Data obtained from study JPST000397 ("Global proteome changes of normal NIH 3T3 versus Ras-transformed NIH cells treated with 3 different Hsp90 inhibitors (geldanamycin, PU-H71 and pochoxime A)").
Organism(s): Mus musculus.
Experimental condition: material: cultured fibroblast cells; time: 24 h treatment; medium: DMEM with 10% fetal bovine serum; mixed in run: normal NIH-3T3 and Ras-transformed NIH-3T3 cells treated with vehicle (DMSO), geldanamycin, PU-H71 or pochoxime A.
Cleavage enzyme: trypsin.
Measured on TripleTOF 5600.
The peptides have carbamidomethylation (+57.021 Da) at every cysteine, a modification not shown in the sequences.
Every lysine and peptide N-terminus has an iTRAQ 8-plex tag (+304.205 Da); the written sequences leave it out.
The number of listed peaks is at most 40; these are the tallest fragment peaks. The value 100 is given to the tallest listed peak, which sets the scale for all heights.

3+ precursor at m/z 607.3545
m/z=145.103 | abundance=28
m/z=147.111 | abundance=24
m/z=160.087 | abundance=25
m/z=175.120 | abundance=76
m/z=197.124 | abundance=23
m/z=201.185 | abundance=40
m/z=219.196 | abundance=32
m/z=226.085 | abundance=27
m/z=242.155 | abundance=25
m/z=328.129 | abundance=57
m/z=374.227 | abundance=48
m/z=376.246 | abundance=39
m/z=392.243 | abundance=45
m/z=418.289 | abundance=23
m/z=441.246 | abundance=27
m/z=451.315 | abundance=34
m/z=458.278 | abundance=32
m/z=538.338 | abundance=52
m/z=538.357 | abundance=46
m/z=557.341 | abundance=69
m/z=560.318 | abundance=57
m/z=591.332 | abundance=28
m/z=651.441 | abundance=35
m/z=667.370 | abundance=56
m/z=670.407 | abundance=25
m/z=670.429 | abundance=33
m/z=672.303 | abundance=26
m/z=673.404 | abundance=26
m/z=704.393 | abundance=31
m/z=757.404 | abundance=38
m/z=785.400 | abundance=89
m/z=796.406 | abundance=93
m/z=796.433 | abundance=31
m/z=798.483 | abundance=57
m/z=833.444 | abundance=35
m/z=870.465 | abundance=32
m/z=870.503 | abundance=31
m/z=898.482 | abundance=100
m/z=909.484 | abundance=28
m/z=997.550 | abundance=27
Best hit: SFQEILQIVSPVR
Match confidence: firm, 99%
Other contenders: none found
Molecular formula: C76[13C]7H138N21[15N]O23 | Precursor error: -5.1 ppm | Matched intensity: 31% | Cleavages seen: 9 of 12 | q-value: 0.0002 | Protein's organism: Mus musculus
Matched peaks: 796.406 [b4], 175.120 [y1], 557.341 [y5], 798.483 [y7], 667.370 [b3], 392.243 [b1], 670.429 [y6], 458.278 [y4], 909.484 [b5], 441.246 [y4-NH3]